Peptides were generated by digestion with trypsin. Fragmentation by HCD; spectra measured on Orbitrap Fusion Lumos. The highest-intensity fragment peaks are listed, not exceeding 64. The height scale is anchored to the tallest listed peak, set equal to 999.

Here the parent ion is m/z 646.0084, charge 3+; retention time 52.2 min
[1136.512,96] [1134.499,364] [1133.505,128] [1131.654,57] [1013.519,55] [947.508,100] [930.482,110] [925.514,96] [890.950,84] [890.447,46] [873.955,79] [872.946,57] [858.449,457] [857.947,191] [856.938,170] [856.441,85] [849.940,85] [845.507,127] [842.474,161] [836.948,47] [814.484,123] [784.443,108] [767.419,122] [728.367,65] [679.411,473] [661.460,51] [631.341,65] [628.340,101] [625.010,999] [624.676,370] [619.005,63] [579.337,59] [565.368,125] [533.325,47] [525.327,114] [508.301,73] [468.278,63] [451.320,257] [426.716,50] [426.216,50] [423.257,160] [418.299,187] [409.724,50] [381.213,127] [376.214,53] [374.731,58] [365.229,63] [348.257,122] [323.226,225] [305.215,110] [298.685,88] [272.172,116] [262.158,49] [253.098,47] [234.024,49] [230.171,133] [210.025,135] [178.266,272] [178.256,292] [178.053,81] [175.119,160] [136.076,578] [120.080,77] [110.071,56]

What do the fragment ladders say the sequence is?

Neutral mass 1935.003 Da (precursor m/z 646.0084, 3+).

y series, read from the C-terminus, starting from water plus a proton (19.018):
y1 175.119: +156.101 = R
y2 272.172: +97.053 = P
y4 525.327: +253.155 = possibly P + R
y(n) 784.443: +259.116 = possibly C(+57.02) + V, or M + Q
y(n) 947.508: +163.065 = Y
From the final y ion to the full peptide (MH+): 988.50 = unidentified residues

For the b series, read from the N-terminus and start from a proton (1.007):
b1 418.299: +417.292 = L/I with the terminal +304.21
b2 565.368: +147.069 = F
b3 679.411: +114.043 = N
b4 842.474: +163.063 = Y

Given the precursor mass, the b ion at 842.474 and the y ion at 947.508 break bonds that are 147.04 apart: M(+15.99)

Putting the steps together: (tmtpro)-LFNYM(ox)Y{259.116}{253.155}PR. This is not a full sequence. L stands for leucine or isoleucine, which have the same mass.

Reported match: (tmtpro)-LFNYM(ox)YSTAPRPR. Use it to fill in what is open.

- STA: calculated 259.117, observed 259.116
- PR: calculated 253.154, observed 253.155
The whole peptide comes to 1935.000 Da, against 1935.003 measured.

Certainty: almost certain
Peak assignments:
120.080: immonium F
136.076: immonium Y
175.119: y1
272.172: y2
298.685: y5(2+)
305.215: intact tag
418.299: b1
508.301: y4-17
525.327: y4
565.368: b2
579.337: y5-17
624.676: precursor-64(3+)
679.411: b3
767.419: y7-17
784.443: y7
814.484: a4
842.474: b4
872.946: b12-17(2+)
925.514: b5-64
930.482: y8-17
947.508: y8